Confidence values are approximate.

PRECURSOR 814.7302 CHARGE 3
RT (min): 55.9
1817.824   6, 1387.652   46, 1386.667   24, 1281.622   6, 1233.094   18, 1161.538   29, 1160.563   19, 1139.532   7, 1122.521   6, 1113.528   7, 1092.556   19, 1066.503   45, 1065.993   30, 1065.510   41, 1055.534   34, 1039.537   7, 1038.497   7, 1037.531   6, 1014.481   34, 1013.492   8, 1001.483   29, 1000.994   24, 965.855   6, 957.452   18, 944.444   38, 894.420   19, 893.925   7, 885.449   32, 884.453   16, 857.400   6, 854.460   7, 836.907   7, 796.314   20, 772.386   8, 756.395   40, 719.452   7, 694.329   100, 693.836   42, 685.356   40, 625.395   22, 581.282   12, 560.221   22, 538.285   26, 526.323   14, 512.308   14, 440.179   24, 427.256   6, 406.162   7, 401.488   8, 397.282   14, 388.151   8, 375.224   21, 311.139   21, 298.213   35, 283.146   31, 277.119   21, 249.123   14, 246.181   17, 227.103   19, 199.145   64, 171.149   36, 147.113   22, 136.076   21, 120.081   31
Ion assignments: imm F 120.08 | imm Y 136.08 | y1 147.11 | a2 171.15 | b2 199.15 | int. PE 227.10 | y2 246.18 | int. EF-CO 249.12 | int. EF 277.12 | int. FY-CO 283.15 | b3 298.21 | int. FY 311.14 | y3 375.22 | int. EFE-H2O 388.15 | b4 397.28 | int. EFE 406.16 | int. VVDI 427.26 | int. FYE 440.18 | b5 512.31 | y4 538.29 | y9++ 581.28 | b6 625.40 | y5 685.36 | y11++ 694.33 | y6 756.40 | b8 854.46 | y7 885.45 | y8 1014.48 | b10-H2O 1037.53 | b10-NH3 1038.50 | b10 1055.53 | y19-H2O++ 1113.53 | y19++ 1122.52 | y9 1161.54 | b12 1281.62 | y11 1387.65
Candidate: VVVVDINDNSPEFEQ(deam)AFYEVK
P(correct): 0.85
Could also be: VVVVDINDNSPEFEQAFYEVK with an M+1 precursor (confidence 0.10)
Mods: deamidation on Q15 | Monoisotopic mass: 2441.1638 Da | Error: +2.0 ppm | Share of listed intensity explained: 63% | Neutral mass: 2441.169 Da | Stretches of unproven order: N7-D8, N9-S10, P11-E12

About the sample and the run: The sample analysed here came from Homo sapiens. The protease here was trypsin. Fragmentation type: HCD.